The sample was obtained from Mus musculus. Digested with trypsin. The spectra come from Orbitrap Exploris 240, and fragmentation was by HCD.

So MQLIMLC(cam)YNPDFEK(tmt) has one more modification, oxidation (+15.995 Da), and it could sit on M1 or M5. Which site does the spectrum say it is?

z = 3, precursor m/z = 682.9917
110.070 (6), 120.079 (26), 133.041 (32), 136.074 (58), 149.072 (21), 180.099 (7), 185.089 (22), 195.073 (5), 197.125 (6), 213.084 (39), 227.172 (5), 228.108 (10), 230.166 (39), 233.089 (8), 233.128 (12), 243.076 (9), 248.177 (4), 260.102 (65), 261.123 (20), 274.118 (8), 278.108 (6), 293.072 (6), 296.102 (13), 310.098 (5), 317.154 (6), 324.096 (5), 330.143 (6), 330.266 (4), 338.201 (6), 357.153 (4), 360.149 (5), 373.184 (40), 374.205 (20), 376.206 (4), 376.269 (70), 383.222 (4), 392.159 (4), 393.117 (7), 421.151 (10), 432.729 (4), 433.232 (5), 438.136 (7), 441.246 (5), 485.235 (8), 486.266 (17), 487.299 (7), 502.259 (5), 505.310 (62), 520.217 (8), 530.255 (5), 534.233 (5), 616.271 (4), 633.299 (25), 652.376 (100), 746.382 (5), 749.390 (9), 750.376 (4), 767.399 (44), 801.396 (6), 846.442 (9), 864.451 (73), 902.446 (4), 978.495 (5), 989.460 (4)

Assigned site M5: MQLIM(ox)LC(cam)YNPDFEK(tmt). Compatible with b2 at 260.102, b3 at 373.184 and b4 at 486.266: M5. Not compatible: M1.

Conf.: secure, 99%
Peak assignments: 120.079 imm(F), 133.041 imm(C(cam)), 136.074 imm(Y), 185.089 internal PD-CO, 213.084 internal PD, 227.172 internal LI, 230.166 intact tag, 233.128 internal IM(ox)-CO, 243.076 b2-NH3, 260.102 b2, 261.123 internal IM(ox), 274.118 internal LC(cam), 278.108 internal YN, 296.102 internal C(cam)Y-CO, 324.096 internal C(cam)Y, 360.149 internal PDF, 373.184 b3, 374.205 internal LIM(ox), 376.269 y1, 421.151 internal M(ox)LC(cam), 432.729 y5^2, 438.136 internal C(cam)YN, 486.266 b4, 487.299 y2-H2O, 502.259 internal QLIM(ox), 505.310 y2, 534.233 internal IM(ox)LC(cam), 616.271 b5-NH3, 633.299 b5, 652.376 y3, 746.382 b6, 749.390 y4-H2O, 750.376 y4-NH3, 767.399 y4, 846.442 y5-H2O, 864.451 y5, 978.495 y6